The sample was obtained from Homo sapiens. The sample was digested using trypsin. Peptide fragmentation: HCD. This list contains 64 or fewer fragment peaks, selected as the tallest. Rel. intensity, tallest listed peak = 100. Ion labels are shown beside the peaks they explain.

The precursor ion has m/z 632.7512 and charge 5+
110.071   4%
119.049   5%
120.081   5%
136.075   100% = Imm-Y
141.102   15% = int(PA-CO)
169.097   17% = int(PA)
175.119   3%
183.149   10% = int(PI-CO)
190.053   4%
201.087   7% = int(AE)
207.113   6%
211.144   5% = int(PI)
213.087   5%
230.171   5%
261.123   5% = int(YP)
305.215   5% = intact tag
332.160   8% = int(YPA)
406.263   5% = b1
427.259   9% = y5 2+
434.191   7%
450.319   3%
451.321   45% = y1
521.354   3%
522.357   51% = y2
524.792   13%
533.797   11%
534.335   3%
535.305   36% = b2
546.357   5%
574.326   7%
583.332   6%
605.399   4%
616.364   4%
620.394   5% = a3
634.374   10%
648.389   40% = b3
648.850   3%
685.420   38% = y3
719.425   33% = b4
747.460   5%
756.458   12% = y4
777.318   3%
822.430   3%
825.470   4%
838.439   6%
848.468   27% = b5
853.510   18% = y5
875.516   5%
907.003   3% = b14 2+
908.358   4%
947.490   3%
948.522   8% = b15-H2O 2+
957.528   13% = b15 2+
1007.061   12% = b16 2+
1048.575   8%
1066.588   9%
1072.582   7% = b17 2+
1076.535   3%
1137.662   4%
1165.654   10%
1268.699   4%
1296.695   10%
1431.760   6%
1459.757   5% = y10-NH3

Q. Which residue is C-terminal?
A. Lysine, K.

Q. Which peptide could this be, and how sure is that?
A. (+304.21)-TELAEPIAIRPTSETVMYPAYAK(+304.21) (prob. 99%)

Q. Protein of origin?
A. Bifunctional glutamate/proline--tRNA ligase (EPRS1, P07814), residues 1110 to 1132.

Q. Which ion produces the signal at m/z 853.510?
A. The ion y5 accounts for m/z 853.510: the last 5 residues (PAYAK), charge 1+.

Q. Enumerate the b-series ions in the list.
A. b1, b2, b3, b4, b5, b14, b15, b16 and b17.

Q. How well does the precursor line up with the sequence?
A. Error +0.4 ppm vs. calculated m/z 632.7509.